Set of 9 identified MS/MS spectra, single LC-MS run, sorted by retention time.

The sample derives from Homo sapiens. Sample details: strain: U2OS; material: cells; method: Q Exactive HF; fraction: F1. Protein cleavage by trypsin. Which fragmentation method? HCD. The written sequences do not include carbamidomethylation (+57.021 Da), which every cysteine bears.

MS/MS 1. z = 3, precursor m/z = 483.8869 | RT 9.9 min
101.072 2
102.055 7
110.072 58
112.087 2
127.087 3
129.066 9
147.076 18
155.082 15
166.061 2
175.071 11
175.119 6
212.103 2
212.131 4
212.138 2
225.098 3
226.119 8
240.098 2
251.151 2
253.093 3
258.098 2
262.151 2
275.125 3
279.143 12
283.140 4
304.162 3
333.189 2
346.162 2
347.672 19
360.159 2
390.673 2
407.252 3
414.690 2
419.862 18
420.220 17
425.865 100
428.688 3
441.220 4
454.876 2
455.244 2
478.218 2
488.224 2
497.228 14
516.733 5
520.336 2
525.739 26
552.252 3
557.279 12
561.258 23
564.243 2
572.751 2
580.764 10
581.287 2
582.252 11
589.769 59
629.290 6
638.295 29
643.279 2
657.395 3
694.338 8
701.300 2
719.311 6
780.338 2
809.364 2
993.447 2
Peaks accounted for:
101.072  int. GA-CO
110.072  immonium H
112.087  immonium R-NH3
127.087  int. PG-CO
129.066  int. GA
147.076  a2
155.082  int. PG
175.071  b2
175.119  y1
225.098  int. HS
226.119  int. PGA
253.093  int. DH
262.151  y2
275.125  int. HH
279.143  y5(2+)
283.140  int. PGAG
333.189  y3
347.672  y6(2+)
420.220  y4
425.865  y13(3+)
454.876  y14(3+)
488.224  y9-H2O(2+)
497.228  y9(2+)
516.733  y10-H2O(2+)
525.739  y10(2+)
552.252  y11-H2O(2+)
557.279  y5
561.258  y11(2+)
580.764  y12-H2O(2+)
589.769  y12(2+)
629.290  y13-H2O(2+)
638.295  y13(2+)
694.338  y6
809.364  y7
993.447  y9
Candidates, best first: {"SSPGAGPSDHHSASR": "99%"}
Explained intensity: 84% | Bond coverage: 13 of 14 | From protein: Lysine-specific demethylase 2A (KDM2A, Q9Y2K7) | Observed mass: 1448.639 Da | Order taken from the database: P7-S8

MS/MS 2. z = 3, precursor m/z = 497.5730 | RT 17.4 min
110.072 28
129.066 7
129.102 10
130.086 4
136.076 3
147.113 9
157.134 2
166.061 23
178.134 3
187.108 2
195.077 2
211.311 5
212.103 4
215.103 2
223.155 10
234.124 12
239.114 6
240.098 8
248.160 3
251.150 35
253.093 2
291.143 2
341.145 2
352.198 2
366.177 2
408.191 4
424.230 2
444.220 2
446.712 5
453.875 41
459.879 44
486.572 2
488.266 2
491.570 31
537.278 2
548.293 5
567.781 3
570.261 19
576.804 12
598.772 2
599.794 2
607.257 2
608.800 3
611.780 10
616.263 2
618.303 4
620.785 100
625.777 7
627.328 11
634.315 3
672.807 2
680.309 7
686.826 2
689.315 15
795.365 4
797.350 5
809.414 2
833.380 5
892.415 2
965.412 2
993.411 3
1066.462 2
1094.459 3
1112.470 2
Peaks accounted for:
110.072  immonium H
129.102  y1-H2O
130.086  y1-NH3
136.076  immonium Y
147.113  y1
223.155  a2
239.114  int. HT
248.160  y2
251.150  b2
352.198  b3
408.191  y3
444.220  int. TGER
459.879  y11(3+)
491.570  prec-H2O(3+)
570.261  y9(2+)
611.780  y10-H2O(2+)
620.785  y10(2+)
672.807  b11(2+)
680.309  y11-H2O(2+)
689.315  y11(2+)
797.350  y6
Candidates, best first: {"IHTGERPYECTK": "99%"}
Explained intensity: 62% | Bond coverage: 7 of 11 | Observed mass: 1489.697 Da | Order taken from the database: G4-R6, P7-E9

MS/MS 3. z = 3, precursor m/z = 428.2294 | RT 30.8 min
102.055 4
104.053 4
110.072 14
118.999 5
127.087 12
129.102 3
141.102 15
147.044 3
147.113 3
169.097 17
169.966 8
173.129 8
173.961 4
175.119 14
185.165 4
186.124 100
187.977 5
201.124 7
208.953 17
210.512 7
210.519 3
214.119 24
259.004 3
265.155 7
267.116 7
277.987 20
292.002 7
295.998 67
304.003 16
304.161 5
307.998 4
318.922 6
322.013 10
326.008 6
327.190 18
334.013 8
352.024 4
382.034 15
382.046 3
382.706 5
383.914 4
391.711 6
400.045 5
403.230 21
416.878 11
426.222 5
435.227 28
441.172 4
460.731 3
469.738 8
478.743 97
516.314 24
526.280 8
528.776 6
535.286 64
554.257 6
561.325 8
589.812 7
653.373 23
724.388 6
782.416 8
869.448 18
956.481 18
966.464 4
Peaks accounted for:
102.055  immonium E
110.072  immonium H
173.129  int. IS-CO
175.119  y1
186.124  a2
201.124  int. IS
214.119  b2
304.161  y2
327.190  y5(2+)
382.706  y6-H2O(2+)
391.711  y6(2+)
403.230  y3
426.222  y7-H2O(2+)
435.227  y7(2+)
441.172  int. SSEH
469.738  y8-H2O(2+)
478.743  y8(2+)
516.314  y4
526.280  y9-H2O(2+)
535.286  y9(2+)
653.373  y5
782.416  y6
869.448  y7
956.481  y8
Candidates, best first: {"NVISSEHIVER": "99%"}
Explained intensity: 60% | Bond coverage: 9 of 10 | From protein: Pro-neuregulin-1, membrane-bound isoform (NRG1, Q02297) | Observed mass: 1281.666 Da | Order taken from the database: N1-V2

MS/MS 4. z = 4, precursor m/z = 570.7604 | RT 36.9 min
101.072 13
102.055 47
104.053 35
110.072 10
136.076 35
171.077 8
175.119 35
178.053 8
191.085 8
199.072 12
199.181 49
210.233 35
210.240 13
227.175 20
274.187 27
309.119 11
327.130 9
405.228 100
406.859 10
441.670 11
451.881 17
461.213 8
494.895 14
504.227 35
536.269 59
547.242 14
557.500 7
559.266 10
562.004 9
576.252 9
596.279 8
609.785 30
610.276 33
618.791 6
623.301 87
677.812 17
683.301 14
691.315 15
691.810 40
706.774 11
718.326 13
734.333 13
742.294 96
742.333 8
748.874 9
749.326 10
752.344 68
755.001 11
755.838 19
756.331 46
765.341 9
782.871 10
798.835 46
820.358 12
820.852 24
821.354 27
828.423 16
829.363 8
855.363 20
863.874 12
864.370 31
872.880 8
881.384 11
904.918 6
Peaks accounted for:
101.072  a1
102.055  immonium E
104.053  immonium M
110.072  immonium H
136.076  immonium Y
175.119  y1
199.072  b2-NH3
274.187  y2
327.130  b3-NH3
405.228  y3
536.269  y4
609.785  b10-H2O(2+)
610.276  b10-NH3(2+)
618.791  b10(2+)
623.301  y5
691.315  b11-H2O(2+)
691.810  b11-NH3(2+)
734.333  y6-H2O
752.344  y6
755.838  b12-H2O(2+)
756.331  b12-NH3(2+)
782.871  y12(2+)
820.358  b13-H2O(2+)
820.852  b13-NH3(2+)
821.354  b13-NH3(2+) iso1
829.363  b13(2+)
863.874  b14-H2O(2+)
872.880  b14(2+)
881.384  y7
Candidates, best first: {"QSQEDQHRINYEESMMVR": "99%"}
Explained intensity: 58% | Bond coverage: 9 of 17 | From protein: Neuroguidin (NGDN, Q8NEJ9) | Observed mass: 2279.012 Da | Order taken from the database: Q1-Q6, H7-N10

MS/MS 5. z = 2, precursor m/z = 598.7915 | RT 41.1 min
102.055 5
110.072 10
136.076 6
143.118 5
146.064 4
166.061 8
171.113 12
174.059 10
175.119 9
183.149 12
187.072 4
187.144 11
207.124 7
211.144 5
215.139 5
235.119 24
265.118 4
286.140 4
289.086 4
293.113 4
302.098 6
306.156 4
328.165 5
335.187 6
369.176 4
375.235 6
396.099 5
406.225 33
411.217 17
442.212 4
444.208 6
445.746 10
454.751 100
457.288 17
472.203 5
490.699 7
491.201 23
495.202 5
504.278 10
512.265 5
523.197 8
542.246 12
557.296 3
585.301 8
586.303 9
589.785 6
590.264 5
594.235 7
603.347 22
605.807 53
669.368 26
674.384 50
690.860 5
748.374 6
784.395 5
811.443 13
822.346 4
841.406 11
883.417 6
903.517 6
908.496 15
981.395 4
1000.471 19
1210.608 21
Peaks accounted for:
102.055  immonium E
110.072  immonium H
143.118  int. AV-CO
146.064  a1
171.113  int. AV
174.059  b1
175.119  y1
207.124  int. PH-CO
235.119  int. PH
289.086  b2
306.156  int. PHA
375.235  y3
406.225  y7(2+)
445.746  y8-H2O(2+)
454.751  y8(2+)
495.202  a4
504.278  y4
512.265  y9(2+)
523.197  b4
589.785  prec-H2O(2+)
594.235  b5
603.347  y5
674.384  y6
811.443  y7
822.346  b7
908.496  y8
Candidates, best first: {"[Acetyl]-MDPHAVEISR": "99%"}
Explained intensity: 51% | Bond coverage: 8 of 9 | From protein: ETS domain-containing protein Elk-3 (ELK3, P41970) | Observed mass: 1195.568 Da | Order taken from the database: I8-S9

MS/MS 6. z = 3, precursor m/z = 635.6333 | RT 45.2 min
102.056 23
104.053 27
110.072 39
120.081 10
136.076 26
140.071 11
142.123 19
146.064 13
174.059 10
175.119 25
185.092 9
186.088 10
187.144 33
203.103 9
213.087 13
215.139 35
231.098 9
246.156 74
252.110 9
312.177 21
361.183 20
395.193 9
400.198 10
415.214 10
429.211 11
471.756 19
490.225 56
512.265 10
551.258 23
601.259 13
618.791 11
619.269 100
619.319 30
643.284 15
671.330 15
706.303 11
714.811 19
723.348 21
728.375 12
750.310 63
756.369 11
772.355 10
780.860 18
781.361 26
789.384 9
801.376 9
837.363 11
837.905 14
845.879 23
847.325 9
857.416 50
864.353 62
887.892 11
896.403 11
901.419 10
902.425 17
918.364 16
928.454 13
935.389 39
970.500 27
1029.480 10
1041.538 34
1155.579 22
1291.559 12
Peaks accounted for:
102.056  immonium E
104.053  immonium M
110.072  immonium H
136.076  immonium Y
175.119  y1
186.088  int. AN
187.144  a2
215.139  b2
246.156  y2
252.110  int. HN
361.183  y3
400.198  int. YVH
429.211  b7(2+)
490.225  y4
512.265  b9-H2O(2+)
601.259  y5-H2O
619.269  y5
706.303  y12-NH3(2+)
714.811  y12(2+)
728.375  b6
750.310  y6
837.363  y14-NH3(2+)
845.879  y14(2+)
847.325  y7-NH3
857.416  b7
864.353  y7
887.892  y15-NH3(2+)
896.403  y15(2+)
918.364  y8-NH3
935.389  y8
970.500  b8
1041.538  b9
1155.579  b10
1291.559  y11
Candidates, best first: {"LTYVHNELANMEEDAR": "99%"}
Explained intensity: 69% | Bond coverage: 14 of 15 | From protein: Dipeptidyl peptidase 8 (DPP8, Q6V1X1) | Observed mass: 1903.878 Da | Order taken from the database: Y3-V4

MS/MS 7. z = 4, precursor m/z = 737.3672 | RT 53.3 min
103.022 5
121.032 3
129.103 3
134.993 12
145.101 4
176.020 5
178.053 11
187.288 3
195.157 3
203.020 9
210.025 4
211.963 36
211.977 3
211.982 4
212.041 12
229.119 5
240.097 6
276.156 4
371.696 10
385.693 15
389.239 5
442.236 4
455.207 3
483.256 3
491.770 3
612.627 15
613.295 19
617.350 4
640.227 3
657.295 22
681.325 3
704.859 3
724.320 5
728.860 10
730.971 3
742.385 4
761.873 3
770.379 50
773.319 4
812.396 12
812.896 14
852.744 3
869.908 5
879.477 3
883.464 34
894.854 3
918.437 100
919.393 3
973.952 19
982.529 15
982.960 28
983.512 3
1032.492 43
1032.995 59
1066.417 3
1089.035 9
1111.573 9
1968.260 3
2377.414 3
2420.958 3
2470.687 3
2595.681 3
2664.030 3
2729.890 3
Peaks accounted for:
129.103  y1-H2O
229.119  int. VE
276.156  y2
385.693  b6(2+)
389.239  y3
442.236  b7(2+)
483.256  b8-NH3(2+)
491.770  b8(2+)
612.627  y15(3+)
617.350  y5
657.295  b5
742.385  a6
761.873  y12(2+)
770.379  b6
812.396  y13(2+)
812.896  y13(2+) iso1
869.908  y14(2+)
879.477  y7
883.464  b7
918.437  y15(2+)
973.952  y16-H2O(2+)
982.529  b8
982.960  y16(2+)
1032.492  y17(2+)
1032.995  y17(2+) iso1
1089.035  y18(2+)
1111.573  b9
Candidates, best first: {"ERQENILVEPDTDEQRDYVIDLEK": "99%"}
Explained intensity: 69% | Bond coverage: 12 of 23 | From protein: DNA replication complex GINS protein SLD5 (GINS4, Q9BRT9) | Observed mass: 2945.440 Da | Order taken from the database: E1-N5, D13-D17, Y18-V19, I20-D21, E23-K24

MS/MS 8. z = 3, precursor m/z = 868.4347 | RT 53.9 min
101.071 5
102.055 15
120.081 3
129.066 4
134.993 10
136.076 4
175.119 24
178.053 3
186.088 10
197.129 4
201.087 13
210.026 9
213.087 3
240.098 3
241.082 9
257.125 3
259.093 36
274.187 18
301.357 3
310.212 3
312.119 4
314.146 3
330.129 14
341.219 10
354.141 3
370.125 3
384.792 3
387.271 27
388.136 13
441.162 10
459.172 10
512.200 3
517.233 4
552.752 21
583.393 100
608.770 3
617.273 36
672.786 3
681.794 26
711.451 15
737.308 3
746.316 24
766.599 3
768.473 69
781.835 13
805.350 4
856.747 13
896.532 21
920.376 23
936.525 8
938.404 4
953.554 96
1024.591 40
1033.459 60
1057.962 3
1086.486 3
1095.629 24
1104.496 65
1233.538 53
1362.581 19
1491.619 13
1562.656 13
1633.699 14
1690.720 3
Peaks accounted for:
101.071  a1
102.055  immonium E
129.066  int. AG
175.119  y1
186.088  int. GQ
197.129  int. PV
201.087  int. AE
241.082  int. EE-H2O
257.125  int. AGQ
259.093  int. EE
274.187  y2
310.212  int. PVL
312.119  int. AEE-H2O
314.146  int. QGQ
330.129  int. AEE
370.125  int. EEE-H2O
387.271  y3
388.136  int. EEE
459.172  int. AEEE
517.233  b9-NH3(2+)
552.752  b10-NH3(2+)
583.393  y5
617.273  b11-NH3(2+)
681.794  b12-NH3(2+)
711.451  y6
746.316  b13-NH3(2+)
768.473  y7
781.835  b14-NH3(2+)
805.350  b7-NH3
896.532  y8
920.376  b8-NH3
936.525  y9-NH3
938.404  b18-NH3(2+)
953.554  y9
1024.591  y10
1033.459  b9-NH3
1095.629  y11
1104.496  b10-NH3
1233.538  b11-NH3
1362.581  b12-NH3
1491.619  b13-NH3
1562.656  b14-NH3
1633.699  b15-NH3
1690.720  b16-NH3
Candidates, best first: {"QLAQHDEDLAEEEAAGQGQPVLVR": "90%"}
Explained intensity: 91% | Bond coverage: 10 of 23 | From protein: MAP kinase-interacting serine/threonine-protein kinase 2 (MKNK2, Q9HBH9) | Observed mass: 2602.282 Da | Order taken from the database: Q1-E13, P20-V21

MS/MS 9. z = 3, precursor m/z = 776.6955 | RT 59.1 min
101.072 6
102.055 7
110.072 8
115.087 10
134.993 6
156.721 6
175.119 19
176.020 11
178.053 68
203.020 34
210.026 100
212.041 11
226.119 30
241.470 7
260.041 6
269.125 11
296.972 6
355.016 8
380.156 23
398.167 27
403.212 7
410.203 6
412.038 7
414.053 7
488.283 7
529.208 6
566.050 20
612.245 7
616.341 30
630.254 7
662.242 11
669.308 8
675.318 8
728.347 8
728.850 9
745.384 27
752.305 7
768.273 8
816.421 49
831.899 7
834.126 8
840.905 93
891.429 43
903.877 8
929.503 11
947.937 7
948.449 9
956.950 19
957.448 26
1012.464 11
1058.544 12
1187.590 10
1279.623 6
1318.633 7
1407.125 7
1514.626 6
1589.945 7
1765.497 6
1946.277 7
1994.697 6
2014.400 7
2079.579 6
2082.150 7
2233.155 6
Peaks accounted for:
101.072  immonium Q
102.055  a1
110.072  immonium H
175.119  y1
226.119  int. PQ
398.167  b4-H2O
488.283  y4
529.208  b5-H2O
616.341  y5
630.254  b6-H2O
728.347  y12(2+)
728.850  y12(2+) iso1
745.384  y6
752.305  int. PQHMEE
816.421  y7
831.899  y14-H2O(2+)
840.905  y14(2+)
891.429  y15(2+)
929.503  y8
947.937  y16-H2O(2+)
956.950  y16(2+)
957.448  y16(2+) iso1
1012.464  y17-NH3(2+)
1058.544  y9
1187.590  y10
1318.633  y11
Candidates, best first: {"EGTQMTPQHMEELAEQEIAR": "99%"}
Explained intensity: 50% | Bond coverage: 13 of 19 | From protein: Cyclic AMP-responsive element-binding protein 3 (CREB3, O43889) | Observed mass: 2327.065 Da | Order taken from the database: E1-Q4, P7-Q8, E17-A19